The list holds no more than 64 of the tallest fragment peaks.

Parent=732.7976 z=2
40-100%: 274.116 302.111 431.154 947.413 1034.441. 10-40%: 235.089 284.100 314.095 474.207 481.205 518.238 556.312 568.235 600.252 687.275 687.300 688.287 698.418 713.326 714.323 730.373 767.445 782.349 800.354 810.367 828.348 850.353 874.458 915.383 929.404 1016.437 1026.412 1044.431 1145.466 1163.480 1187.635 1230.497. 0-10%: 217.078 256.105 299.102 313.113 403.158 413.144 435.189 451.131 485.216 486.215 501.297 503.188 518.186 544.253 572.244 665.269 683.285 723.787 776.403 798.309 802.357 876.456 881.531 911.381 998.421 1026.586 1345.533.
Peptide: DWESPYSHDLDT (confident, 99%)
Modifications: none | Molecular formula: C64H85N15O25 | Precursor error: -2.4 ppm | Explained intensity: 59% | Cleavages seen: 8 of 11 | Neutral mass: 1463.581 Da | Specificity: one end was not made by the enzyme | Order taken from the database: D1-W2, H8-L10
Matched peaks: 235.089 (y2 +DT), 600.252 (y5 +HDL), 687.300 (y6 +S), 850.353 (y7 +Y), 947.413 (y8 +P), 474.207 (y8++), 1034.441 (y9 +S), 1163.480 (y10 +E), 302.111 (b2 +DW), 431.154 (b3 +E), 518.186 (b4 +S), 1230.497 (b10), 1345.533 (b11 +D), 217.078 (y2-H2O), 929.404 (y8-H2O), 1016.437 (y9-H2O), 1145.466 (y10-H2O), 284.100 (b2-H2O), 413.144 (b3-H2O), 274.116 (a2), 403.158 (a3), 723.787 (prec-H2O++), 435.189 (int(SPYS)), 481.205 (int(HDLD)), 485.216 (int(PYSH)), 503.188 (int(YSHD)), 713.326 (int(PYSHDL))

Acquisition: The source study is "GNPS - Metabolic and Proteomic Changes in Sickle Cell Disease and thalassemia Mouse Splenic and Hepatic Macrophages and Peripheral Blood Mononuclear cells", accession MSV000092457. Species sampled: Mus musculus. The protease here was trypsin. Note that the instrument was timsTOF Pro 2.